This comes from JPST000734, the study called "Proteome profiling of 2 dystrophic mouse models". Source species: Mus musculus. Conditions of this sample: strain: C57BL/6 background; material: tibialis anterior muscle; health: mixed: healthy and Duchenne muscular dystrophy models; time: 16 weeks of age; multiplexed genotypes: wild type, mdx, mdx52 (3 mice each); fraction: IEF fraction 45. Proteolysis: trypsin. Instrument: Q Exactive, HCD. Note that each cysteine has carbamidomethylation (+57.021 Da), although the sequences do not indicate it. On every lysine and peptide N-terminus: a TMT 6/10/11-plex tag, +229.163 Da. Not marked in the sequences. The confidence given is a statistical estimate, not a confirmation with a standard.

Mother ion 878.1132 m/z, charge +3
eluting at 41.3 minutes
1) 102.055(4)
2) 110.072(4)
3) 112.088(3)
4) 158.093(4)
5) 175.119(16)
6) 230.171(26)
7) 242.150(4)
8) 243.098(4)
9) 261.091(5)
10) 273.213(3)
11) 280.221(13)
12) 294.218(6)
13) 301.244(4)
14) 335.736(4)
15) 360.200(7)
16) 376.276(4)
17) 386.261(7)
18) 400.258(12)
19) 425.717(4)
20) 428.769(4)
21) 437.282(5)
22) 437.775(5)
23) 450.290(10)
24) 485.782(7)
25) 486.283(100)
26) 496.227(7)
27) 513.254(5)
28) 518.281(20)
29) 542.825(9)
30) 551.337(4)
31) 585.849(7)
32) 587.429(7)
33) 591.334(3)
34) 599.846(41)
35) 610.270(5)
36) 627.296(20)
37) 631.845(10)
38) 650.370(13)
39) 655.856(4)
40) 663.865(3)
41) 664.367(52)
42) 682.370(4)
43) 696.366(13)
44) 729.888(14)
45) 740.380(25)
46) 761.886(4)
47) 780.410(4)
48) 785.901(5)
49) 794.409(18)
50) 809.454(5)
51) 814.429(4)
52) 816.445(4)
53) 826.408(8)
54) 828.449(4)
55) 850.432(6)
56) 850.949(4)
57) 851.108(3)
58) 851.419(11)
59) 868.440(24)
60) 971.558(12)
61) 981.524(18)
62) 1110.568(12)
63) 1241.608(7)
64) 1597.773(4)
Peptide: KM(ox)EGDLNEMEIQLNHSNR (99%)
Modifications: oxidation on M2
Mass error: +1.0 ppm
Backbone bonds with an ion: 11 of 17
Precursor neutral mass: 2631.318 Da
Order not fixed by the main ion series: M2-D5, L6-N7, H15-N17
Interpreted peaks: immonium E 102.055 | immonium H 110.072 | immonium R-NH3 112.088 | y1-NH3 158.093 | y1 175.119 | whole tag 230.171 | b1++ 294.218 | y7-H2O++ 425.717 | y4-NH3 496.227 | y4 513.254 | b5++ 518.281 | b1 587.429 | y5-NH3 610.270 | y5 627.296 | b7++ 631.845 | b8++ 696.366 | y6 740.380 | b9++ 761.886 | b10++ 826.408 | y7-H2O 850.432 | y7-NH3 851.419 | y7 868.440 | b5-CH4SO 971.558 | y8 981.524 | y9 1110.568 | y10 1241.608 | y13 1597.773